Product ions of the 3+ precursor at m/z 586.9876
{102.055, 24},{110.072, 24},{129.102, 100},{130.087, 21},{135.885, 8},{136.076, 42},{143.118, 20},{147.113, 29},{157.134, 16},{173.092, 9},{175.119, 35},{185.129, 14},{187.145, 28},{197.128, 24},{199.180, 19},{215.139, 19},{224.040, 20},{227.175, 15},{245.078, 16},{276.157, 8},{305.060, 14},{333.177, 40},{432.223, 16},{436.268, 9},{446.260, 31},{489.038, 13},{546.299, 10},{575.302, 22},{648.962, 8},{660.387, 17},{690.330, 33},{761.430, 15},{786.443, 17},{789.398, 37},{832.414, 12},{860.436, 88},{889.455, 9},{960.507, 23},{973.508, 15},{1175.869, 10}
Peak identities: 147.113 = y1, 276.157 = y2, 333.177 = y3, 446.260 = y4, 575.302 = y5, 690.330 = y6, 789.398 = y7, 860.436 = y8, 786.443 = b7, 129.102 = y1-H2O, 130.087 = y1-NH3, 102.055 = Imm-E
Proposed sequence: KASKEELLAVDEIGEK (prob. 0.99)
Elemental formula: C76H131N19O28
Precursor error: -0.1 ppm
Share of listed intensity explained: 48%
From protein: DNA ligase (ligA, O31498)
Taxon: Bacillus subtilis

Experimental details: The sample was prepared from Bacillus subtilis subsp. subtilis str. 168. Conditions of this sample: strain: 168. The proteins were cleaved with trypsin. Instrument: Q Exactive.